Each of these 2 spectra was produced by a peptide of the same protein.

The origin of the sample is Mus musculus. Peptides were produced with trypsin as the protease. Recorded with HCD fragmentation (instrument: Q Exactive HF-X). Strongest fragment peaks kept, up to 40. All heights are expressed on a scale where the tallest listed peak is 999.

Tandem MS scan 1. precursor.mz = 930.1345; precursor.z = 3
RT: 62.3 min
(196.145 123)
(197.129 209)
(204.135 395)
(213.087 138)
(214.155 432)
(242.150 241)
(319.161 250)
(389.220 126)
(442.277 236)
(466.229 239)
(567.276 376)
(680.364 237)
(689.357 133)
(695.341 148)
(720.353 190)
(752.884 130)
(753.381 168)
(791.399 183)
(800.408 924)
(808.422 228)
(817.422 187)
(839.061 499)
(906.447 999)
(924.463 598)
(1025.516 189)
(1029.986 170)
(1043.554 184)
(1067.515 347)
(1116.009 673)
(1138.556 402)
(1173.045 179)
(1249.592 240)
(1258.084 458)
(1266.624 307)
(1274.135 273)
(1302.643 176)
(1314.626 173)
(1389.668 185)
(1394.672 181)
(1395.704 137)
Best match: QLFYKRPDFAQQQAMQQLTFDGK
How sure: very strong, 99%
What each peak is: [(204.135, "y2"), (213.087, "internal-PD"), (214.155, "a2"), (242.150, "b2"), (319.161, "y3"), (389.220, "b3"), (466.229, "y4"), (567.276, "y5"), (689.357, "b11-NH3^2"), (752.884, "b12-H2O^2"), (753.381, "b12-NH3^2"), (791.399, "y7-NH3"), (808.422, "y7"), (817.422, "b13-NH3^2"), (924.463, "p-NH3^3"), (1067.515, "y9"), (1138.556, "y10"), (1249.592, "y11-NH3"), (1266.624, "y11"), (1274.135, "y21^2"), (1394.672, "y12")]

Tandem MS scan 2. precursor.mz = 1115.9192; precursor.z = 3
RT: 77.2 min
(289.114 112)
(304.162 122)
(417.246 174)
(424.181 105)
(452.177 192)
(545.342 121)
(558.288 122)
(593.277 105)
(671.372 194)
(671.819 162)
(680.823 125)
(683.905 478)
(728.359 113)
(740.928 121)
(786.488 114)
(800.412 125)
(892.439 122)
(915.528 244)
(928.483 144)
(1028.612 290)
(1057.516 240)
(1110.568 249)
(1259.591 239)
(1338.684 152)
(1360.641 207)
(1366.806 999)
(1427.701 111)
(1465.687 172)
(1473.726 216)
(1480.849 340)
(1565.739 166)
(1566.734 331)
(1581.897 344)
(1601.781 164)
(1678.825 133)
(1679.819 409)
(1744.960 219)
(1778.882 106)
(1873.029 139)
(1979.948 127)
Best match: KTQAEIEQEMATLQYTNPQLLEQLKIER
How sure: very strong, 99%
What each peak is: [(304.162, "y2"), (417.246, "y3"), (545.342, "y4"), (558.288, "b5"), (671.372, "b6"), (671.819, "b12-H2O^2"), (680.823, "b12^2"), (683.905, "y11^2"), (728.359, "b13-H2O^2"), (740.928, "y12^2"), (786.488, "y6"), (800.412, "b7"), (915.528, "y7"), (928.483, "b8"), (1028.612, "y8"), (1057.516, "b9"), (1259.591, "b11"), (1360.641, "b12"), (1366.806, "y11"), (1473.726, "b13"), (1480.849, "y12"), (1581.897, "y13"), (1601.781, "b14"), (1744.960, "y14"), (1873.029, "y15"), (1979.948, "b17")]
Likely interfering peptide: SSNYVLTDEQSLWIEDTTK/2 at m/z 1115.03, with b3 289.114, b4 452.177, y5 593.277, y7 892.439, y13 1565.739, y14 1678.825

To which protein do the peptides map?
pre-mRNA 3' end processing protein WDR33 (Wdr33, Q8K4P0).

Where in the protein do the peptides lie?
QLFYKRPDFAQQQAMQQLTFDGK (24-46), KTQAEIEQEMATLQYTNPQLLEQLKIER (536-563).

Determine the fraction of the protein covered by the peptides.
The peptides include 51 of the 1330 residues of the protein (4%).